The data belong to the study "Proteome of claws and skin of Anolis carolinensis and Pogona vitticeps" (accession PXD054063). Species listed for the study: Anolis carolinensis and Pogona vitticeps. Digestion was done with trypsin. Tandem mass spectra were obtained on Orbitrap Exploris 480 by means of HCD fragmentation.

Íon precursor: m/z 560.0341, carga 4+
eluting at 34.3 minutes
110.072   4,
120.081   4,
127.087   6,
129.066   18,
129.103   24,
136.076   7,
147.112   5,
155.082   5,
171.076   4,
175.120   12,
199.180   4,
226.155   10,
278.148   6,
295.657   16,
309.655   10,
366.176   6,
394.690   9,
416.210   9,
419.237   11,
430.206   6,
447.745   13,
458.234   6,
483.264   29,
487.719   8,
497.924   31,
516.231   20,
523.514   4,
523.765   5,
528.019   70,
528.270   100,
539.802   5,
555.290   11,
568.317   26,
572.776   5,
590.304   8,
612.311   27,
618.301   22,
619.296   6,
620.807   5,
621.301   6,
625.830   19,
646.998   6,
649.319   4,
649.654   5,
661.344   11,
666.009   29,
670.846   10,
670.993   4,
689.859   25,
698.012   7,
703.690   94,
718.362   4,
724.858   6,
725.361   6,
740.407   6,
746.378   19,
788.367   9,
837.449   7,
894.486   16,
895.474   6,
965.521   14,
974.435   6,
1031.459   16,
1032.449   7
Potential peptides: {"GAP(+15.99)GSRGFP(+15.99)GADGIAGPKGPPGER": "favoured, 80%", "something unlisted": "outside chance, 20%"}
Precursor neutral mass: 2236.107 Da
Interpreted peaks:
110.072   4 "?",
120.081   4 "immonium F",
127.087   6 "int(GP-CO)",
129.066   18 "b2",
129.103   24 "?",
136.076   7 "?",
147.112   5 "?",
155.082   5 "int(GP)",
171.076   4 "int(P(+15.99)G)",
175.120   12 "y1",
199.180   4 "?",
226.155   10 "int(PK)",
278.148   6 "y5++",
295.657   16 "?",
309.655   10 "?",
366.176   6 "?",
394.690   9 "?",
416.210   9 "?",
419.237   11 "y8++",
430.206   6 "b9++",
447.745   13 "y9++",
458.234   6 "y4",
483.264   29 "y10++",
487.719   8 "?",
497.924   31 "y16+++",
516.231   20 "?",
523.514   4 "?",
523.765   5 "?",
528.019   70 "y22++++",
528.270   100 "y22++++ isotope",
539.802   5 "y11++",
555.290   11 "y5",
568.317   26 "y12++",
572.776   5 "?",
590.304   8 "?",
612.311   27 "y6",
618.301   22 "int(P(+15.99)GSRGF)",
619.296   6 "?",
620.807   5 "?",
621.301   6 "?",
625.830   19 "y13++",
646.998   6 "y20+++",
649.319   4 "?",
649.654   5 "?",
661.344   11 "y14++",
666.009   29 "y21+++",
670.846   10 "?",
670.993   4 "?",
689.859   25 "y15++",
698.012   7 "?",
703.690   94 "y22+++",
718.362   4 "?",
724.858   6 "?",
725.361   6 "?",
740.407   6 "y7",
746.378   19 "y16++",
788.367   9 "?",
837.449   7 "?",
894.486   16 "y9",
895.474   6 "?",
965.521   14 "y10",
974.435   6 "?",
1031.459   16 "?",
1032.449   7 "?"